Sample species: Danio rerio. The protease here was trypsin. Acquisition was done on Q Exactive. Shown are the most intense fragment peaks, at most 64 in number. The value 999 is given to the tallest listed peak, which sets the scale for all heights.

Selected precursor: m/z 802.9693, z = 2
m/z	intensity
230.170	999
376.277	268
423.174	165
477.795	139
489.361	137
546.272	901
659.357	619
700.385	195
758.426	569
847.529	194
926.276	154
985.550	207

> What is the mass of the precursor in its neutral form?
It is 1603.924 Da, since (m/z − 1.00728) × 2 gives that value.

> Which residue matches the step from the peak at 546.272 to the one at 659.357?
Observed 113.085, residue mass 113.084, matched to leucine or isoleucine (L/I).

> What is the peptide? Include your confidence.
(tmt)-SNDLVINMIK(tmt)
Match probability: 99%

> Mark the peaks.
230.170 = whole tag, 546.272 = b3, 659.357 = b4, 758.426 = b5, 376.277 = y1, 985.550 = b7, 847.529 = y5, 489.361 = y2

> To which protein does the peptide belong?
Fructose-1,6-bisphosphatase 1a isoform X1 (fbp1a, A0AC58JHQ4), residues 78 to 87; the same sequence is also encoded elsewhere (other genes: 1).